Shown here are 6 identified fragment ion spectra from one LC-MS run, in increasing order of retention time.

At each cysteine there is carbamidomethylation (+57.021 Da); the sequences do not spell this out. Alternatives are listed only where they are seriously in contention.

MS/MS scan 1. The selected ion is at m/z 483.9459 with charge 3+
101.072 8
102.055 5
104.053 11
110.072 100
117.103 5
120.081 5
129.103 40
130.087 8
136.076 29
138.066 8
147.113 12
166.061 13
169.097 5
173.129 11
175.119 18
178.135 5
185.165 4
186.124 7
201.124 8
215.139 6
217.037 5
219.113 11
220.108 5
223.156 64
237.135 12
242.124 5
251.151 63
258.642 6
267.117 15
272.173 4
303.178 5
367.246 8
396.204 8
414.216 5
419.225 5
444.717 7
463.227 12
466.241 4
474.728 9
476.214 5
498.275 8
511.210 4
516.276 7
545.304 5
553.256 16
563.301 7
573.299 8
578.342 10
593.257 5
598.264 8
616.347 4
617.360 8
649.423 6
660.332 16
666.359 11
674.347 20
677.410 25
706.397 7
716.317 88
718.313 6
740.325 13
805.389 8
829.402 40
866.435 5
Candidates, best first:
  AGPRPVVLSGPSGAGK (confidence 0.90)
Peak identities:
101.072 8 a2
102.055 5 ?
104.053 11 ?
110.072 100 ?
117.103 5 ?
120.081 5 ?
129.103 40 y1-18
130.087 8 y1-17
136.076 29 ?
138.066 8 ?
147.113 12 y1
166.061 13 ?
169.097 5 ?
173.129 11 ?
175.119 18 ?
178.135 5 ?
185.165 4 ?
186.124 7 y2-18
201.124 8 ?
215.139 6 ?
217.037 5 ?
219.113 11 ?
220.108 5 ?
223.156 64 ?
237.135 12 ?
242.124 5 ?
251.151 63 ?
258.642 6 y6(2+)
267.117 15 ?
272.173 4 ?
303.178 5 ?
367.246 8 ?
396.204 8 ?
414.216 5 ?
419.225 5 y5
444.717 7 ?
463.227 12 ?
466.241 4 ?
474.728 9 ?
476.214 5 ?
498.275 8 ?
511.210 4 ?
516.276 7 y6
545.304 5 ?
553.256 16 ?
563.301 7 ?
573.299 8 y7
578.342 10 b6
593.257 5 ?
598.264 8 ?
616.347 4 ?
617.360 8 ?
649.423 6 ?
660.332 16 y8
666.359 11 ?
674.347 20 ?
677.410 25 b7
706.397 7 ?
716.317 88 ?
718.313 6 ?
740.325 13 ?
805.389 8 ?
829.402 40 ?
866.435 5 ?

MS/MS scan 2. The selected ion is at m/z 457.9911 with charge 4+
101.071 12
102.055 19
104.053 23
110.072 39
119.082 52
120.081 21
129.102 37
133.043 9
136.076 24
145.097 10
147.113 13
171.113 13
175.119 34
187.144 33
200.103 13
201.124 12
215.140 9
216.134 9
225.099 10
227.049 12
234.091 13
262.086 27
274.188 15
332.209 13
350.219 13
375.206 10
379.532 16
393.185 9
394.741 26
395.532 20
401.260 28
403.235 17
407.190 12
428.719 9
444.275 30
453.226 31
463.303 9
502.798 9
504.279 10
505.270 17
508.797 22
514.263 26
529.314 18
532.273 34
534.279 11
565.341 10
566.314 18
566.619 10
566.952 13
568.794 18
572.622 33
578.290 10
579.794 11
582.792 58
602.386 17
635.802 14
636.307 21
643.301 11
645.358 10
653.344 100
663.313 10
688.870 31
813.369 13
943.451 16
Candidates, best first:
  LDSHSCLEVTAATLRR (confidence 0.99)
Peak identities:
101.071 12 ?
102.055 19 E immonium
104.053 23 ?
110.072 39 H immonium
119.082 52 ?
120.081 21 ?
129.102 37 ?
133.043 9 C(cam) immonium
136.076 24 ?
145.097 10 ?
147.113 13 ?
171.113 13 ?
175.119 34 y1
187.144 33 ?
200.103 13 ?
201.124 12 a2
215.140 9 ?
216.134 9 ?
225.099 10 ?
227.049 12 ?
234.091 13 ?
262.086 27 ?
274.188 15 ?
332.209 13 ?
350.219 13 ?
375.206 10 ?
379.532 16 ?
393.185 9 ?
394.741 26 y7(2+)
395.532 20 ?
401.260 28 ?
403.235 17 ?
407.190 12 ?
428.719 9 ?
444.275 30 y8(2+)
453.226 31 ?
463.303 9 ?
502.798 9 ?
504.279 10 ?
505.270 17 y13(3+)
508.797 22 y9(2+)
514.263 26 ?
529.314 18 ?
532.273 34 ?
534.279 11 y14(3+)
565.341 10 y10(2+)
566.314 18 ?
566.619 10 ?
566.952 13 ?
568.794 18 ?
572.622 33 y15(3+)
578.290 10 ?
579.794 11 ?
582.792 58 ?
602.386 17 ?
635.802 14 ?
636.307 21 ?
643.301 11 ?
645.358 10 y11(2+)
653.344 100 ?
663.313 10 ?
688.870 31 y12(2+)
813.369 13 ?
943.451 16 ?

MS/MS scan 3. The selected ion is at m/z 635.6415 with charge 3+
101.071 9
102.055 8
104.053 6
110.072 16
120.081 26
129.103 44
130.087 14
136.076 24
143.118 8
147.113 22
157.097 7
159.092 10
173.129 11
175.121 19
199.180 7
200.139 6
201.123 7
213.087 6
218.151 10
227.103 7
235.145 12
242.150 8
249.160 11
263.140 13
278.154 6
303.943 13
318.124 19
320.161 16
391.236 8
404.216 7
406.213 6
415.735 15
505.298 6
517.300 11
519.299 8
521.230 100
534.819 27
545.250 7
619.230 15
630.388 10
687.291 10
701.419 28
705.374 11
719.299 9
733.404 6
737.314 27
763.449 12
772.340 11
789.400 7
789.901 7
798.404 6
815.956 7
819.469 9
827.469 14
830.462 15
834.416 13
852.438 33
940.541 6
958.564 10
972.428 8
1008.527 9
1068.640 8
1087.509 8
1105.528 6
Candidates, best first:
  KEGEENIDGVEWLQMK (confidence 0.90)
Peak identities:
101.071 9 Q immonium
102.055 8 E immonium
104.053 6 M immonium
110.072 16 ?
120.081 26 ?
129.103 44 y1-18
130.087 14 y1-17
136.076 24 ?
143.118 8 ?
147.113 22 y1
157.097 7 ?
159.092 10 W immonium
173.129 11 ?
175.121 19 ?
199.180 7 ?
200.139 6 ?
201.123 7 ?
213.087 6 ?
218.151 10 ?
227.103 7 ?
235.145 12 ?
242.150 8 ?
249.160 11 ?
263.140 13 ?
278.154 6 y2
303.943 13 ?
318.124 19 ?
320.161 16 ?
391.236 8 ?
404.216 7 ?
406.213 6 y3
415.735 15 ?
505.298 6 ?
517.300 11 ?
519.299 8 y4
521.230 100 ?
534.819 27 ?
545.250 7 ?
619.230 15 ?
630.388 10 ?
687.291 10 b6
701.419 28 ?
705.374 11 y5
719.299 9 ?
733.404 6 ?
737.314 27 ?
763.449 12 ?
772.340 11 ?
789.400 7 ?
789.901 7 ?
798.404 6 ?
815.956 7 ?
819.469 9 ?
827.469 14 ?
830.462 15 ?
834.416 13 y6
852.438 33 ?
940.541 6 ?
958.564 10 ?
972.428 8 b9
1008.527 9 ?
1068.640 8 ?
1087.509 8 y9-18
1105.528 6 y9

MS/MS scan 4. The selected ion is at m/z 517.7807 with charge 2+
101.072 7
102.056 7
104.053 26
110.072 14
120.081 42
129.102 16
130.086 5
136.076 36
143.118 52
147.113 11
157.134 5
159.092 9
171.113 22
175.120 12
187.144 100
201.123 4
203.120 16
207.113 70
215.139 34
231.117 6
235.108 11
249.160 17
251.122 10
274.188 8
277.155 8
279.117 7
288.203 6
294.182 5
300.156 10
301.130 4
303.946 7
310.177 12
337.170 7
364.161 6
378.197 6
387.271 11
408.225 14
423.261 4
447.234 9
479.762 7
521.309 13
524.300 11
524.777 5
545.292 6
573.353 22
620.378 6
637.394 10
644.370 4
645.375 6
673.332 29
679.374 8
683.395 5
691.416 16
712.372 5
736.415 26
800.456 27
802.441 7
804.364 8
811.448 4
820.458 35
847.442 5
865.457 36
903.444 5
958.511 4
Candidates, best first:
  SFYLTLYK (confidence 0.99)
Peak identities:
101.072 7 ?
102.056 7 ?
104.053 26 ?
110.072 14 ?
120.081 42 F immonium
129.102 16 y1-18
130.086 5 y1-17
136.076 36 Y immonium
143.118 52 ?
147.113 11 y1
157.134 5 ?
159.092 9 ?
171.113 22 ?
175.120 12 ?
187.144 100 ?
201.123 4 ?
203.120 16 ?
207.113 70 a2
215.139 34 ?
231.117 6 ?
235.108 11 b2
249.160 17 ?
251.122 10 ?
274.188 8 ?
277.155 8 ?
279.117 7 ?
288.203 6 ?
294.182 5 ?
300.156 10 ?
301.130 4 ?
303.946 7 ?
310.177 12 y2
337.170 7 ?
364.161 6 ?
378.197 6 ?
387.271 11 ?
408.225 14 ?
423.261 4 y3
447.234 9 ?
479.762 7 ?
521.309 13 ?
524.300 11 ?
524.777 5 ?
545.292 6 ?
573.353 22 ?
620.378 6 ?
637.394 10 y5
644.370 4 ?
645.375 6 ?
673.332 29 ?
679.374 8 ?
683.395 5 ?
691.416 16 ?
712.372 5 ?
736.415 26 ?
800.456 27 y6
802.441 7 ?
804.364 8 ?
811.448 4 ?
820.458 35 ?
847.442 5 ?
865.457 36 ?
903.444 5 ?
958.511 4 ?
Probably co-isolated: TLEAVLNFK [z=2] - b2 215.139, y2 294.182, y3 408.225, y4 521.309, y5 620.378, y6 691.416, y7 820.458

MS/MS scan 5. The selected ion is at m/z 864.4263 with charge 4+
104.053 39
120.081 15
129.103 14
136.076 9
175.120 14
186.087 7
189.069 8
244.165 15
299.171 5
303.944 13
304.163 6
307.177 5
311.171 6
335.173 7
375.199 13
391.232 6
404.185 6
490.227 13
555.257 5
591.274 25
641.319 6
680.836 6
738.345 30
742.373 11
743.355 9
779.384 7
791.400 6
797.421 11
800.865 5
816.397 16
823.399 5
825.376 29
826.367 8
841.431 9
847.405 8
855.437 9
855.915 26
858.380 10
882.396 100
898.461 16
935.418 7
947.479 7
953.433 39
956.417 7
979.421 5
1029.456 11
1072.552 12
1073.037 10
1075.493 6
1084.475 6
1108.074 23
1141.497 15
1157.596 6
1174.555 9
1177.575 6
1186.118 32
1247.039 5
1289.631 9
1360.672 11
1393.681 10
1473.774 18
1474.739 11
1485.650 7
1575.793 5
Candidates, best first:
  ANLEAFTADKDIAITSDKPAAAVGMAGSFTDAER (confidence 0.99)
Peak identities:
104.053 39 M immonium
120.081 15 F immonium
129.103 14 ?
136.076 9 ?
175.120 14 y1
186.087 7 b2
189.069 8 int GM
244.165 15 ?
299.171 5 b3
303.944 13 ?
304.163 6 y2
307.177 5 ?
311.171 6 int PAAA
335.173 7 ?
375.199 13 y3
391.232 6 ?
404.185 6 y7-18(2+)
490.227 13 y4
555.257 5 ?
591.274 25 y5
641.319 6 ?
680.836 6 b13(2+)
738.345 30 y6
742.373 11 ?
743.355 9 ?
779.384 7 b15-17(2+)
791.400 6 ?
797.421 11 ?
800.865 5 ?
816.397 16 ?
823.399 5 ?
825.376 29 y7
826.367 8 ?
841.431 9 y25(3+)
847.405 8 ?
855.437 9 ?
855.915 26 ?
858.380 10 ?
882.396 100 y8
898.461 16 ?
935.418 7 y9-18
947.479 7 ?
953.433 39 y9
956.417 7 ?
979.421 5 ?
1029.456 11 ?
1072.552 12 b21(2+)
1073.037 10 ?
1075.493 6 ?
1084.475 6 y10
1108.074 23 b22(2+)
1141.497 15 y11
1157.596 6 b23(2+)
1174.555 9 ?
1177.575 6 ?
1186.118 32 b24(2+)
1247.039 5 ?
1289.631 9 b12
1360.672 11 b13
1393.681 10 ?
1473.774 18 b14
1474.739 11 b30-17(2+)
1485.650 7 ?
1575.793 5 ?

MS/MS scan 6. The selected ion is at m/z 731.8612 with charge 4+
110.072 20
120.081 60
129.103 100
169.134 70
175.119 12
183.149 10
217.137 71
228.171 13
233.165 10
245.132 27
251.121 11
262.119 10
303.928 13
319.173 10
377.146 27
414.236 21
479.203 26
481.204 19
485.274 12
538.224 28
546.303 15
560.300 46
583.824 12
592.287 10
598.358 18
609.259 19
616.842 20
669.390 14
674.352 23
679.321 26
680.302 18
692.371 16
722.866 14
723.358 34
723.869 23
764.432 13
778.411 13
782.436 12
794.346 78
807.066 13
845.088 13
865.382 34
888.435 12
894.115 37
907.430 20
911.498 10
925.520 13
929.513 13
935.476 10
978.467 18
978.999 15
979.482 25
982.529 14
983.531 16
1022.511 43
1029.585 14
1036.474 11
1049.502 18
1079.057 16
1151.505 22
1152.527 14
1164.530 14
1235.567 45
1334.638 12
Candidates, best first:
  LMFNDFLSSSSDKQNNLYKGLEAFR (confidence 0.90)
Peak identities:
110.072 20 ?
120.081 60 F immonium
129.103 100 ?
169.134 70 ?
175.119 12 y1
183.149 10 ?
217.137 71 a2
228.171 13 ?
233.165 10 ?
245.132 27 b2
251.121 11 ?
262.119 10 ?
303.928 13 ?
319.173 10 ?
377.146 27 int FND
414.236 21 ?
479.203 26 ?
481.204 19 ?
485.274 12 ?
538.224 28 ?
546.303 15 ?
560.300 46 ?
583.824 12 ?
592.287 10 ?
598.358 18 ?
609.259 19 ?
616.842 20 ?
669.390 14 ?
674.352 23 y6-18
679.321 26 ?
680.302 18 ?
692.371 16 y6
722.866 14 ?
723.358 34 ?
723.869 23 ?
764.432 13 ?
778.411 13 ?
782.436 12 ?
794.346 78 ?
807.066 13 y21(3+)
845.088 13 y22(3+)
865.382 34 ?
888.435 12 ?
894.115 37 y23(3+)
907.430 20 ?
911.498 10 ?
925.520 13 ?
929.513 13 ?
935.476 10 y16(2+)
978.467 18 ?
978.999 15 y17(2+)
979.482 25 ?
982.529 14 ?
983.531 16 y8
1022.511 43 y18(2+)
1029.585 14 ?
1036.474 11 ?
1049.502 18 ?
1079.057 16 y19(2+)
1151.505 22 ?
1152.527 14 ?
1164.530 14 ?
1235.567 45 ?
1334.638 12 ?

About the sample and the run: Sample source (organism): Mus musculus. Experimental condition: genotype: wild type; health: healthy. Digest: trypsin. Spectra were recorded on Q Exactive HF-X using HCD fragmentation.